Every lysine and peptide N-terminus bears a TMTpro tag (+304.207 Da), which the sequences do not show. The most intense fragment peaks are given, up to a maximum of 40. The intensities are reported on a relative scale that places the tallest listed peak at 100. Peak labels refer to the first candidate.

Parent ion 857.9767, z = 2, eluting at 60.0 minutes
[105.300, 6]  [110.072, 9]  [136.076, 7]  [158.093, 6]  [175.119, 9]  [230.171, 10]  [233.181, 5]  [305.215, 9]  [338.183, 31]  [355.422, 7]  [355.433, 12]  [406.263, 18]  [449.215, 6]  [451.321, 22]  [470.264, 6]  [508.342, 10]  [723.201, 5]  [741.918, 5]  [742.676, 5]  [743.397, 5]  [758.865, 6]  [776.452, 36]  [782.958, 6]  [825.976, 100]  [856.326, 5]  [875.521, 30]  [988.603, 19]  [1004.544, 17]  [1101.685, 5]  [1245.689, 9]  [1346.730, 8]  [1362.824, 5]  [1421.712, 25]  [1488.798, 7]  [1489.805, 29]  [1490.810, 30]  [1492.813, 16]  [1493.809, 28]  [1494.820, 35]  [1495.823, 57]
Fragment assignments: 175.119 y1 | 338.183 y2 | 406.263 b1 | 776.452 b4 | 875.521 b5 | 988.603 b6 | 1101.685 b7 | 158.093 y1-NH3 | 449.215 y3-H2O | 1004.544 y8-CH4SO | 1245.689 y10-CH4SO | 825.976 precursor-CH4SO²⁺ | 470.264 LQEV internal | 136.076 Y immonium | 305.215 whole tag
Possible peptides:
  TLQEVLIM[Oxidation]EYR: firm, 99%
Modified residues: oxidation on M8
Molecular formula: C70[13C]7H128N16[15N]2O23S
Precursor error: +5.4 ppm
Explained intensity: 46%
Bonds covered: 7 of 10
Observed mass: 1713.939 Da

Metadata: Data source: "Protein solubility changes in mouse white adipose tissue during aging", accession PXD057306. The analysed material came from Mus musculus. The sample: run type: fraction series; material: white adipose tissue; fraction: basic pH reverse phase fraction 40. The peptides come from proteins digested with trypsin. The mass spectrometer used was Q Exactive HF, with HCD as the fragmentation method.